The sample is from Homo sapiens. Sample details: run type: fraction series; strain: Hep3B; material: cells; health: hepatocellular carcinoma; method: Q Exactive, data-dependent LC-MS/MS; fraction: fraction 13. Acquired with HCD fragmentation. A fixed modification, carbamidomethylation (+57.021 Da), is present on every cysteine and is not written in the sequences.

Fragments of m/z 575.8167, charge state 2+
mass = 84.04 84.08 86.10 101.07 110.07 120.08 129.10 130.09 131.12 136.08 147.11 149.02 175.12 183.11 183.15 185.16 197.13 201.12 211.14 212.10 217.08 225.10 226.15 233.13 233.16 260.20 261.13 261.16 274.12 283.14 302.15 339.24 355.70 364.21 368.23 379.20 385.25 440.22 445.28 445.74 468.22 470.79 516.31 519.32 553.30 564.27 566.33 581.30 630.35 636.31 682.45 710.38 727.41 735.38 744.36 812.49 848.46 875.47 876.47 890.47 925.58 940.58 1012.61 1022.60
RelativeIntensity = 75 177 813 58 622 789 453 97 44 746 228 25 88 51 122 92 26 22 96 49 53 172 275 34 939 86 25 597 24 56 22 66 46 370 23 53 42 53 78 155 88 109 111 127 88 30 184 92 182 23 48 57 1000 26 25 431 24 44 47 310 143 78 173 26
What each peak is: y1 +K = 147.11, y2 +L = 260.20, y4 +GQ = 445.28, y5 +A = 516.31, y6 +N = 630.35, y7 +P = 727.41, y7 2+ = 364.21, y8 +Y = 890.47, y8 2+ = 445.74, b2 +FL = 261.16, y1-H2O = 129.10, y1-NH3 = 130.09, y7-NH3 = 710.38, y7-NH3 2+ = 355.70, a2 = 233.16, int(PN) = 212.10, int(PNA) = 283.14, int(PNAGQ) = 468.22, int(PNAGQL) = 581.30, Q-NH3 immonium = 84.04, K-NH3 immonium = 84.08, L/I immonium = 86.10, Q immonium = 101.07, F immonium = 120.08, Y immonium = 136.08
Sequence: FLYPNAGQLK
Estimated probability: 99%
Elemental formula: C55H83N13O14; Precursor error: +0.5 ppm; Matched intensity: 68%; Organism: Homo sapiens; Observed mass: 1149.619 Da